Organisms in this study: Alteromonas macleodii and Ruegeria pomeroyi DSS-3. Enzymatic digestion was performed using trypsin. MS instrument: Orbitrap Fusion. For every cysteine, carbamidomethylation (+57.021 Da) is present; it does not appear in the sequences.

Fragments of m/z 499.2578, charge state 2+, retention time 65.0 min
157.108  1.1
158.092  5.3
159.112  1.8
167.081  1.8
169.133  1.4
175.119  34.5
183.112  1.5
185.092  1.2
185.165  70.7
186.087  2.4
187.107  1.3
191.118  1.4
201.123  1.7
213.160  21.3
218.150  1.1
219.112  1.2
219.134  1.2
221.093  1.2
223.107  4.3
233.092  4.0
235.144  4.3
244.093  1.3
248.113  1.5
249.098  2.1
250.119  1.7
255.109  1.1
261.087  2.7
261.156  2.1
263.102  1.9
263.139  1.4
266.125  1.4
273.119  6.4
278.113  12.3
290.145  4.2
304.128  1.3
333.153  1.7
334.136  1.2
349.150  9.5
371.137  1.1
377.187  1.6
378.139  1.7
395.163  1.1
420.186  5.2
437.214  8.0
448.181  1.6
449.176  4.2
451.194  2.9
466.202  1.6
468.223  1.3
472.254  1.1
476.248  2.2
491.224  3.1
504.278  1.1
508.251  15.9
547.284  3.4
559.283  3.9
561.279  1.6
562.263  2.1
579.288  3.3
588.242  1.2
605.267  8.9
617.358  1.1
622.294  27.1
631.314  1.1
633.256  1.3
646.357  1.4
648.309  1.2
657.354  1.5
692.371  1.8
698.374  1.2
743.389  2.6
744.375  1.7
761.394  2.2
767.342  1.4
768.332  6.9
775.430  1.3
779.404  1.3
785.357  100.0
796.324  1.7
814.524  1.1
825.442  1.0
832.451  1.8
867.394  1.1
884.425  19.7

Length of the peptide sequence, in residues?
Its length is 8 residues.

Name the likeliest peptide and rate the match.
IVYNAFDR
P(correct): 99%

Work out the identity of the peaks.
y1-H2O at 157.108, y1-NH3 at 158.092, y1 at 175.119, a2 at 185.165, internal NA at 186.087, internal AF-CO at 191.118, b2 at 213.160, internal AF at 219.112, internal VY-CO at 235.144, internal YN-CO at 250.119, internal FD at 263.102, internal VY at 263.139, y2-NH3 at 273.119, internal YN at 278.113, y2 at 290.145, internal NAF at 333.153, internal YNA at 349.150, y3-NH3 at 420.186, y3 at 437.214, internal NAFD at 448.181, b4-H2O at 472.254, y4-NH3 at 491.224, y4 at 508.251, y5-NH3 at 605.267, y5 at 622.294, y6-H2O at 767.342, y6-NH3 at 768.332, y6 at 785.357, y7-NH3 at 867.394, y7 at 884.425

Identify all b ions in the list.
b2.